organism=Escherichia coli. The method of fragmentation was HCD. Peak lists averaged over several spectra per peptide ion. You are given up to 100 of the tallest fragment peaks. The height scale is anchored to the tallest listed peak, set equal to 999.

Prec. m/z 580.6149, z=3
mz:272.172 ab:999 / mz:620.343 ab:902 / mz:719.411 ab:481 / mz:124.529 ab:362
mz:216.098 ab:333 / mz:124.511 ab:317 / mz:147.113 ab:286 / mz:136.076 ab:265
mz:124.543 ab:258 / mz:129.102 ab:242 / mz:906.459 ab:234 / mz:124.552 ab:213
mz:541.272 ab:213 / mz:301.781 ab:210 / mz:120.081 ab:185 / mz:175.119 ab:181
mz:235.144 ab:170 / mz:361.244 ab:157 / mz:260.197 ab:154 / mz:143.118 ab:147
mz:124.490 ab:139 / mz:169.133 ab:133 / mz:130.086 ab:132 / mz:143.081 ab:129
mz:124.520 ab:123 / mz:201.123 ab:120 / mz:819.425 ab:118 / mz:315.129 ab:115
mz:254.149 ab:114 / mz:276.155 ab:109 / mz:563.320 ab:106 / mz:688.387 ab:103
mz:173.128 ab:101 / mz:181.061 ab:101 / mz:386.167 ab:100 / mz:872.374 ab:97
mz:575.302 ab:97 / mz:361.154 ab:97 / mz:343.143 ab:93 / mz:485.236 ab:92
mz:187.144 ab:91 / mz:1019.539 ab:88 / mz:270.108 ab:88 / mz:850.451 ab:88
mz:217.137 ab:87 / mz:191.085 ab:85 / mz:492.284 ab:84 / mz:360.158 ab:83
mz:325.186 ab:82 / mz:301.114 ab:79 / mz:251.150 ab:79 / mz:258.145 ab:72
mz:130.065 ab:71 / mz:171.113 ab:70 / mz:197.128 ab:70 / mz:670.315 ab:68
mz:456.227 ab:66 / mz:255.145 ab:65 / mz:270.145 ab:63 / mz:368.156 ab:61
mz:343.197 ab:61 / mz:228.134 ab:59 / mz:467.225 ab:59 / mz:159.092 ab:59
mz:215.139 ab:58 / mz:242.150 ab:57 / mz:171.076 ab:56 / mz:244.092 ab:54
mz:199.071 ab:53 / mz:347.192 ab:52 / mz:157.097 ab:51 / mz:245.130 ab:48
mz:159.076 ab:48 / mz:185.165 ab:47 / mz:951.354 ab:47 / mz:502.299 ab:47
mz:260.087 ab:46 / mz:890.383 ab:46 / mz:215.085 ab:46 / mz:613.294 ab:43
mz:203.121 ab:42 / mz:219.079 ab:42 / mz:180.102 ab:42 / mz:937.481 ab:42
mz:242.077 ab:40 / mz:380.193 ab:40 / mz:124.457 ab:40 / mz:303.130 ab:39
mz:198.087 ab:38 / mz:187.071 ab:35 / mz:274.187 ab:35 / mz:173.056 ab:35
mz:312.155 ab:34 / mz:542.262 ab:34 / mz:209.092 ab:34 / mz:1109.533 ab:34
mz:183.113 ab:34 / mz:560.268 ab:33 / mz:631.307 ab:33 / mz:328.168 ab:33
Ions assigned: 129.10 y1-H2O, 130.09 y1-NH3, 147.11 y1, 198.09 b2-H2O, 199.07 b2-NH3, 216.10 b2, 228.13 internal VGA, 242.08 internal GDS-H2O, 244.09 internal AGD, 258.15 internal TVG, 260.09 internal GDS, 260.20 y2, 301.11 internal GAGD, 303.13 b3, 361.15 internal GAMT, 361.24 y3, 386.17 b4-H2O, 485.24 b5-H2O, 492.28 y4, 542.26 b6-H2O, 560.27 b6, 563.32 y5, 613.29 b7-H2O, 620.34 y6, 631.31 b7, 670.32 b8-H2O, 719.41 y7, 850.45 y8, 872.37 b10-H2O, 890.38 b10, 937.48 y9, 1109.53 y11
Likeliest peptide: SQSTVGAGDSMVGAMTLK, probability 0.99
Backbone bonds with an ion: 13 of 17
From protein: ATP-dependent 6-phosphofructokinase isozyme 2 (pfkB, P06999)
Protein positions: 248-265
Residues whose order the peaks leave open: S1-Q2, T4-G6, G8-D9